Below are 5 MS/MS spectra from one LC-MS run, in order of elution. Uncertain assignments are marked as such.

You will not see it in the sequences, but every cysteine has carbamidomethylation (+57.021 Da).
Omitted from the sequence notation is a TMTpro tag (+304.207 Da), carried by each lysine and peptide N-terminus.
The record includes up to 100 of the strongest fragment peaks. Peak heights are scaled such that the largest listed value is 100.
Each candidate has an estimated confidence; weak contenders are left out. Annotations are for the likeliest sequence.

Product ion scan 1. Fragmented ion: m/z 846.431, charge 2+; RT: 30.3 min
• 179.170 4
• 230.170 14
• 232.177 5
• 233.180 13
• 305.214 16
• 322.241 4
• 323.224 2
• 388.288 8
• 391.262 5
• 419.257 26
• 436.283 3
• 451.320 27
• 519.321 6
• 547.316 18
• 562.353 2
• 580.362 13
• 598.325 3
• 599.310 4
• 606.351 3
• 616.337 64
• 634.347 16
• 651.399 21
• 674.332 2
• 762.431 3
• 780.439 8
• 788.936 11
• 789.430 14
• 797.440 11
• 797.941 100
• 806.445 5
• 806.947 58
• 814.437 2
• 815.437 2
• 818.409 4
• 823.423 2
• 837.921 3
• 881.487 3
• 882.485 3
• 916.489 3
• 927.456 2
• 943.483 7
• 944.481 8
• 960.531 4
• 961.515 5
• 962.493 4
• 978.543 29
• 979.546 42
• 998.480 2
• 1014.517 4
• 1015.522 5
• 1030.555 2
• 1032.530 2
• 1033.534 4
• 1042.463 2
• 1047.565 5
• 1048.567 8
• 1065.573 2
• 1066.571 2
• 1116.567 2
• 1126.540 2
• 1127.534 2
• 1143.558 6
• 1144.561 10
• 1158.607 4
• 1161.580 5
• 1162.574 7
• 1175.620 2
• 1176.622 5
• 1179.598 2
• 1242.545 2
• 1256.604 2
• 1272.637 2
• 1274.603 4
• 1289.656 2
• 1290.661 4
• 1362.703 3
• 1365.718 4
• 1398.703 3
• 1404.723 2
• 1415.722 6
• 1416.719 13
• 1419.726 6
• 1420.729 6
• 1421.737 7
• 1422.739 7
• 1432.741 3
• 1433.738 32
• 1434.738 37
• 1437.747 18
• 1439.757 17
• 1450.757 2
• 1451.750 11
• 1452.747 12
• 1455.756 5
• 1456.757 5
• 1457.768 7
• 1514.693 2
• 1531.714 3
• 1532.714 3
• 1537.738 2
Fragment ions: {"616.337": "b3-98", "978.543": "y6", "451.320": "y1", "419.257": "b1", "651.399": "y3", "547.316": "b2", "305.214": "intact tag", "580.362": "y2", "797.440": "prec-98^2", "780.439": "y4", "944.481": "b6-98+i", "943.483": "b6-98", "519.321": "a2", "1143.558": "b8-98", "961.515": "y6-17", "1047.565": "y7-98", "391.262": "a1", "960.531": "y6-18", "1014.517": "b7-98", "837.921": "prec-17^2", "762.431": "y4-18", "881.487": "y5", "562.353": "y2-18", "1127.534": "y7-18", "814.437": "b5-98", "1175.620": "y8-98"}
Matches:
* NQS(+79.97)PTEAEK [0.99]
Molecular formula: C56[13C]14H117N14[15N]4O27P; Bonds covered: 8 of 8; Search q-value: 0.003; Organism: Homo sapiens; Measured neutral mass: 1690.847 Da

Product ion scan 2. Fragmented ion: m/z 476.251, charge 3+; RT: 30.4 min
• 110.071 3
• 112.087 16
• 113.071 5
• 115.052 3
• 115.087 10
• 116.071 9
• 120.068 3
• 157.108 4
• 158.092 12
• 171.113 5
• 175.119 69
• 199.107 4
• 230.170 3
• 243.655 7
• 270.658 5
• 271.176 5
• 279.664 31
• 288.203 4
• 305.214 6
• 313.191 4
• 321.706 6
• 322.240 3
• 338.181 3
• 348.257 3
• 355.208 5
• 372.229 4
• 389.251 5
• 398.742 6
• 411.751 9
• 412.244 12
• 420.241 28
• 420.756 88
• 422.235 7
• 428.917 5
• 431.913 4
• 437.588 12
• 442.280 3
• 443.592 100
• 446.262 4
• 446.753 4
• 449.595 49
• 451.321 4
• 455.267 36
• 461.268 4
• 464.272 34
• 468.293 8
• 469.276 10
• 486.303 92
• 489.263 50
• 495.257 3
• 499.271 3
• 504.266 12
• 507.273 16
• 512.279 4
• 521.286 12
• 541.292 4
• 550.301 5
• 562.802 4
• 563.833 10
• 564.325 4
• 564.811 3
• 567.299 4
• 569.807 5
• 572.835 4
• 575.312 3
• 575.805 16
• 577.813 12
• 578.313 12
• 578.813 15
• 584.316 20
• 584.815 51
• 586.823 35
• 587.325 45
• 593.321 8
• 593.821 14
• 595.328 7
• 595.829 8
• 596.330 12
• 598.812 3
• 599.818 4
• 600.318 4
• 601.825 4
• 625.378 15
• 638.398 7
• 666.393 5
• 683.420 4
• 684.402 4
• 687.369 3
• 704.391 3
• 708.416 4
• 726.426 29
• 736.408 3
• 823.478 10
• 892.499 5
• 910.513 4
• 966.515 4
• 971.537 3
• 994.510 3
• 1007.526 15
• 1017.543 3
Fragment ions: {"443.592": "prec-98^3", "486.303": "y4", "420.756": "y7^2", "175.119": "y1", "489.263": "b2-98", "455.267": "y8-98^2", "726.426": "y6-17", "420.241": "b1", "112.087": "Imm-R-17", "625.378": "y5-17", "521.286": "b7-98^2", "412.244": "y7-17^2", "158.092": "y1-17", "823.478": "y7-17", "469.276": "y4-17", "411.751": "y7-18^2", "468.293": "y4-18", "243.655": "y4^2", "422.235": "b5-98^2", "321.706": "y5^2", "305.214": "intact tag", "171.113": "int PT-28", "355.208": "int PTR", "389.251": "y3", "666.393": "int PTRPTL", "271.176": "y2-17", "372.229": "y6^2", "313.191": "y5-17^2", "199.107": "int PT", "288.203": "y2", "157.108": "y1-18", "687.369": "b4-98"}
Matches:
* DS(+79.97)PTRPTLR [0.99]
Molecular formula: C51[13C]7H101N16[15N]2O21P; Bonds covered: 8 of 8; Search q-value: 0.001; Organism: Homo sapiens; Measured neutral mass: 1425.731 Da

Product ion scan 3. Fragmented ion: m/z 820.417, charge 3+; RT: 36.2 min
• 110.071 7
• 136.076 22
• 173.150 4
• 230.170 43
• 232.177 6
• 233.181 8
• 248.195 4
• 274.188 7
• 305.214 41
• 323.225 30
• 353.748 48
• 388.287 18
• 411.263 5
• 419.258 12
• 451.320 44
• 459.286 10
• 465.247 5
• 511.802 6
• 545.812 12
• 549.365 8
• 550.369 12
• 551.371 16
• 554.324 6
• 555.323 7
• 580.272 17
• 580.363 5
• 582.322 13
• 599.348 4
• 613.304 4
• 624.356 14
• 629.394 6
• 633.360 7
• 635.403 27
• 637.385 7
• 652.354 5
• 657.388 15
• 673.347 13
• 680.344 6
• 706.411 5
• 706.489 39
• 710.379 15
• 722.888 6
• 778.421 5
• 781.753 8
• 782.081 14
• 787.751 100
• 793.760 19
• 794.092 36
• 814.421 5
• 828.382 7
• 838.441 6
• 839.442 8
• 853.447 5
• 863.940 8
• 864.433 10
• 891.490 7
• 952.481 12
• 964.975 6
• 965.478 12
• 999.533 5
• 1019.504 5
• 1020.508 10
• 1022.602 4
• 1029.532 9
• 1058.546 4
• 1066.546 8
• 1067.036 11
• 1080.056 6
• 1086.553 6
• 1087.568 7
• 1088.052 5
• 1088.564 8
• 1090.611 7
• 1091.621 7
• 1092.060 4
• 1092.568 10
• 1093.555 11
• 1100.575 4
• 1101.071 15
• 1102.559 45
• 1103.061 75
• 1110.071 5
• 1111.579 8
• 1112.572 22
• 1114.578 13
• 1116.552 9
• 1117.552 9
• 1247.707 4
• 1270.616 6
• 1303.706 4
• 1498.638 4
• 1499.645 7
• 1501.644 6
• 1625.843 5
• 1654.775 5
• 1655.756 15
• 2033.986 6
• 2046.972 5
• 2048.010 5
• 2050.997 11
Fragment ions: {"787.751": "prec-98^3", "451.320": "y1", "305.214": "intact tag", "635.403": "y3", "657.388": "b4", "624.356": "y10-18^2", "459.286": "b2", "1020.508": "y18-18^2", "863.940": "b16-98^2", "1091.621": "y8-18", "555.323": "y8^2", "633.360": "y10^2", "511.802": "y7^2", "629.394": "a4", "814.421": "prec-18^3", "1247.707": "y10-18", "1022.602": "y7"}
Matches:
* PGPTPS(+79.97)GTN(+0.98)VGSSGRSPSK [0.35]
* PGPTPSGTNVGS(+79.97)SGRSPSK selected as M+1 [0.05]
* PGPTPSGTNVGSSGRS(+79.97)PSK selected as M+1 [0.05]
Measured neutral mass: 2458.229 Da

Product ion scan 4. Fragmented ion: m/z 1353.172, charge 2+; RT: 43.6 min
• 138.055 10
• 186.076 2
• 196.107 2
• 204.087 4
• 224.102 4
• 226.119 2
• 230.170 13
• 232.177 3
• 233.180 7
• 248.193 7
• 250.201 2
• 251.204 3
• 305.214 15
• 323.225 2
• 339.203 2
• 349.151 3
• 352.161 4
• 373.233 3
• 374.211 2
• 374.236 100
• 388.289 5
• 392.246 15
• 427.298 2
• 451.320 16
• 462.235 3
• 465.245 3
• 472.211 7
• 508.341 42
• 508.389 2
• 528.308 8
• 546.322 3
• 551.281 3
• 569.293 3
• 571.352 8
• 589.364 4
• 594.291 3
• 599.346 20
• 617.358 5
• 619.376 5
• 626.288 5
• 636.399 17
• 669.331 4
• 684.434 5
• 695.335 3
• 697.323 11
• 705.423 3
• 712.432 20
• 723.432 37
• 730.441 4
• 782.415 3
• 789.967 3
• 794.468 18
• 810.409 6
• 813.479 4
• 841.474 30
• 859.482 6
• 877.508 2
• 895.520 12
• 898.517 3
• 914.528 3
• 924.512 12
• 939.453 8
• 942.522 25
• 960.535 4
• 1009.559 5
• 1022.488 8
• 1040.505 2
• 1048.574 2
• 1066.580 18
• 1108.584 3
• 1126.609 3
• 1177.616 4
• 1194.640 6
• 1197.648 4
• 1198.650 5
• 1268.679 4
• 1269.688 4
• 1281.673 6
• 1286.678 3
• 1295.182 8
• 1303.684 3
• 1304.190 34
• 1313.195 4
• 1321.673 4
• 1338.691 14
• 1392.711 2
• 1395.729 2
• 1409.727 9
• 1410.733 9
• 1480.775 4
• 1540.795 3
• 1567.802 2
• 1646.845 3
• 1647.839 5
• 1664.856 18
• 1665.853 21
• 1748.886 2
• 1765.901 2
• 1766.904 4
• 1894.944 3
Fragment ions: {"508.341": "y2", "723.432": "y4", "1304.190": "prec-98^2+i", "841.474": "b6-98", "942.522": "b7-98", "1665.853": "y15+i", "599.346": "b4-98", "712.432": "b5-98", "1664.856": "y15", "794.468": "y5", "1066.580": "y8", "636.399": "y3", "451.320": "y1", "305.214": "intact tag", "1338.691": "y11", "895.520": "y6", "697.323": "b4", "1410.733": "y12+i", "1409.727": "y12", "1022.488": "b7-18", "528.308": "b3-98", "939.453": "b6", "472.211": "b1", "1281.673": "y10", "810.409": "b5", "1194.640": "y9", "626.288": "b3", "1009.559": "y7", "619.376": "y3-17", "1198.650": "b10-98+i", "1647.839": "y15-17", "1480.775": "y13", "1269.688": "b11-98+i", "669.331": "a4", "1268.679": "b11-98", "1177.616": "y9-17", "1197.648": "b10-98", "1766.904": "y16+i", "1321.673": "y11-17", "1646.845": "y15-18", "782.415": "a5", "1894.944": "y17", "569.293": "int PGALET", "1126.609": "b9-98", "1303.684": "prec-98^2", "705.423": "y4-18", "1540.795": "b14-98", "226.119": "int PGA", "1567.802": "y14", "1765.901": "y16", "1748.886": "y16-17", "1040.505": "b7", "339.203": "int PGAL", "1392.711": "y12-17", "877.508": "y6-18", "1048.574": "y8-18"}
Matches:
* S(+79.97)PGALETPSAAGSQGNTASQGK selected as M+1 [0.99]
Molecular formula: C97[13C]14H185N28[15N]4O43P; Bonds covered: 20 of 21; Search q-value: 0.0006; Organism: Homo sapiens; Measured neutral mass: 2704.329 Da (M+1 peak)

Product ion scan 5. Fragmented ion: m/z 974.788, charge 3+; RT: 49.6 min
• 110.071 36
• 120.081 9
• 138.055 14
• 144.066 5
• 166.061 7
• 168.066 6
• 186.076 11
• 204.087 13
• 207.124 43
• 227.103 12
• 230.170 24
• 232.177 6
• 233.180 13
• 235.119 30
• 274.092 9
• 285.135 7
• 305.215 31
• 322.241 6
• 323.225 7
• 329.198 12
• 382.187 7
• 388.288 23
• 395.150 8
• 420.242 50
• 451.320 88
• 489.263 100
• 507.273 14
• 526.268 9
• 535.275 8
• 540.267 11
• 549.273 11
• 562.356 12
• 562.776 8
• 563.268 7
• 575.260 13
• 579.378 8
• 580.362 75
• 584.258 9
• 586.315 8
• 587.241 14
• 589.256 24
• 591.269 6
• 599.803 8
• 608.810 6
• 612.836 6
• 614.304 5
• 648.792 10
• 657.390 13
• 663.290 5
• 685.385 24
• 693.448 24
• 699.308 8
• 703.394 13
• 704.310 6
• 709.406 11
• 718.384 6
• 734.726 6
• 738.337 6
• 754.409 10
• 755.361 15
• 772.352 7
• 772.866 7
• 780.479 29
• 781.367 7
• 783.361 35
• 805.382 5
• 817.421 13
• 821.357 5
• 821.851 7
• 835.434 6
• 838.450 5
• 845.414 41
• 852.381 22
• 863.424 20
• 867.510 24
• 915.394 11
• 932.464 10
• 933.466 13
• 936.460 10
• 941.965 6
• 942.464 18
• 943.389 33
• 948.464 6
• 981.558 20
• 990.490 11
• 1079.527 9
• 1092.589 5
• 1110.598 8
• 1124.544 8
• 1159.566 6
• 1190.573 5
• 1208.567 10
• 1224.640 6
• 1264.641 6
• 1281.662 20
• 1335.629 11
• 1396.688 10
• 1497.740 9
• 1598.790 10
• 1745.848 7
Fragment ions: {"489.263": "b2-98", "451.320": "y1", "580.362": "y2", "420.242": "b1", "207.124": "int PH-28", "845.414": "b5-98", "110.071": "Imm-H", "783.361": "b4", "943.389": "b5", "305.215": "intact tag", "235.119": "int PH", "780.479": "y4", "693.448": "y3", "867.510": "y5", "589.256": "b7^2", "685.385": "b4-98", "1281.662": "y9", "981.558": "y6", "942.464": "b6-98", "587.241": "b2", "562.356": "y2-18", "540.267": "b7-98^2", "990.490": "y15^2", "915.394": "a5", "1598.790": "y12", "1396.688": "y10", "1079.527": "b7-98", "120.081": "Imm-F", "1497.740": "y11", "699.308": "int PHFTTN(+0.98)", "395.150": "int CPH", "586.315": "b3-98", "1110.598": "y7", "821.851": "b11^2+i", "382.187": "int PHF", "285.135": "int HF", "1745.848": "y13", "704.310": "b9-18^2", "1224.640": "y8", "1264.641": "y9-17", "941.965": "y14^2", "1159.566": "y18-18^2", "738.337": "int PVCPHF", "591.269": "int PVCPH", "1092.589": "y7-18", "821.357": "b11^2"}
Matches:
* DS(+79.97)PVCPHFTTN(+0.98)GNENSSIEK [0.90]
Molecular formula: C108[13C]14H191N28[15N]4O46PS; Bonds covered: 18 of 19; Organism: Homo sapiens; Measured neutral mass: 2921.342 Da

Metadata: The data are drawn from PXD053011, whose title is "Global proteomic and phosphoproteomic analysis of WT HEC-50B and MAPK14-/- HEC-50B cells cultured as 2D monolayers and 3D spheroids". Organism of origin: Homo sapiens. Experimental condition: strain: HEC-50B; material: cells; time: 12 days culture; extract: phosphopeptides (Fe-NTA enrichment); mixed conditions: wild type and MAPK14 knockout, 2D monolayer and 3D spheroid; fraction: 1. The proteins had been digested by trypsin. Mass spectrometer Orbitrap Exploris 480, fragmentation HCD.